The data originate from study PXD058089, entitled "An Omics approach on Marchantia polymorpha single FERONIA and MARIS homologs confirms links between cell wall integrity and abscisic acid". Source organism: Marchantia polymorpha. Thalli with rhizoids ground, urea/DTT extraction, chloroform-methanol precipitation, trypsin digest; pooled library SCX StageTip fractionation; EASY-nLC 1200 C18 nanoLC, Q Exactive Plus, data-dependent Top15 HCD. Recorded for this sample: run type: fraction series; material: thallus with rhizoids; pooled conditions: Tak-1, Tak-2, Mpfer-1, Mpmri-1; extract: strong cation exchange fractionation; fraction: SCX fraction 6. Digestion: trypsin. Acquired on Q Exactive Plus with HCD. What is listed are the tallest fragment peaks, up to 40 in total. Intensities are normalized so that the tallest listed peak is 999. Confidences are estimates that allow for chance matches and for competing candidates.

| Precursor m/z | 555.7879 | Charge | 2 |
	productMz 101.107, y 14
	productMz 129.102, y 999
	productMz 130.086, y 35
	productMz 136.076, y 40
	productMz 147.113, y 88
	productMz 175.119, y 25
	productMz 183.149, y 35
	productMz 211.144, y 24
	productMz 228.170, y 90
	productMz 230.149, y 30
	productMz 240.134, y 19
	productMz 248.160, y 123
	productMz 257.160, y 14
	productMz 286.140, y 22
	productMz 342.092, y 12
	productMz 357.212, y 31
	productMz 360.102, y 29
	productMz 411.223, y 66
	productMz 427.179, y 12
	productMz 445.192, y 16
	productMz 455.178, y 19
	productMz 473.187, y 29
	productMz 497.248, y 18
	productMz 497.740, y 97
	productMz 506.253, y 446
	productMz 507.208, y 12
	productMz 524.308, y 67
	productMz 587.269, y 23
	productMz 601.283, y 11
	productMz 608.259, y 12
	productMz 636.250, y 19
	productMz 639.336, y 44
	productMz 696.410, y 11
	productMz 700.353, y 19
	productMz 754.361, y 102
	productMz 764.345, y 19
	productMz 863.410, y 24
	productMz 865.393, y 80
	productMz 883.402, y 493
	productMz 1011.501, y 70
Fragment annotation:
mz,ion
147.113,y1
248.160,y2
411.223,y3
524.308,y4
639.336,y5
754.361,y6
883.402,y7
1011.501,y8
506.253,y8^2
228.170,b2
357.212,b3
587.269,b5
700.353,b6
863.410,b7
129.102,y1-H2O
130.086,y1-NH3
230.149,y2-H2O
865.393,y7-H2O
497.248,y8-H2O^2
497.740,y8-NH3^2
211.144,b2-NH3
342.092,int(EDD-H2O)
360.102,int(EDD)
473.187,int(EDDL)
507.208,int(DDLY)
101.107,immonium K
136.076,immonium Y
Likeliest peptide: VKEDDLYTK, 99%
PTMs: none
Theoretical neutral mass: 1109.5605 Da
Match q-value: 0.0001